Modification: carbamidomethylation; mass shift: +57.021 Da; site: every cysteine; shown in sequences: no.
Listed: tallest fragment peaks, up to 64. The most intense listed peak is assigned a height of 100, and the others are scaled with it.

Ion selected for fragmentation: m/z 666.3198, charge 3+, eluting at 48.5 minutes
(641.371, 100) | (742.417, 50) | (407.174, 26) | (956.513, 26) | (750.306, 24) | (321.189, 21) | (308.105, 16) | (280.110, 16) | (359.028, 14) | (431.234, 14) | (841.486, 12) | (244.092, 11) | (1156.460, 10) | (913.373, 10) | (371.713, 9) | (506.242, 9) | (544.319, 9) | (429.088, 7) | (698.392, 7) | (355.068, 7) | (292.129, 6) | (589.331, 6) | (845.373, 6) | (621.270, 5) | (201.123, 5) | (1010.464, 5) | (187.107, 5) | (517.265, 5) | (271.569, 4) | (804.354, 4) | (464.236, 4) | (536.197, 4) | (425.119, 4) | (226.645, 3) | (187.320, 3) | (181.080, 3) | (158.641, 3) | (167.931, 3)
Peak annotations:
m/z 201.123: internal VT
m/z 244.092: internal QD
m/z 280.110: a2
m/z 292.129: internal YQ
m/z 308.105: b2
m/z 321.189: y5++
m/z 371.713: y6++
m/z 407.174: b3
m/z 431.234: y3
m/z 506.242: b4
m/z 536.197: internal DEYQ
m/z 544.319: y4
m/z 621.270: b5
m/z 641.371: y5
m/z 742.417: y6
m/z 750.306: b6
m/z 841.486: y7
m/z 913.373: b7
m/z 956.513: y8
m/z 1156.460: b9
Possible peptides:
1. CFVVDEYQDVTPLQQR - very strong
Precursor error: +0.8 ppm | Share of listed intensity explained: 81% | Precursor neutral mass: 1995.938 Da

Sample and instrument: Derived from Mycolicibacterium smegmatis. Anti-FLAG M2 resin immunoprecipitation from lysates, elution with 3x FLAG peptide, tryptic digestion; nanoLC on Acclaim PepMap100 50 cm column coupled to Orbitrap Fusion Lumos, label-free. The sample: material: cells; genotype: ApeB-FLAG; treatment: anhydrotetracycline induction; dose: 10 ng/mL anhydrotetracycline; time: exponential phase (6 h); medium: Middlebrook 7H9 with 0.2% glycerol and 0.05% Tween 80; extract: anti-FLAG immunoprecipitation eluate. The proteins had been digested by trypsin. Peptides were fragmented with HCD and the spectra were recorded on Orbitrap Fusion Lumos.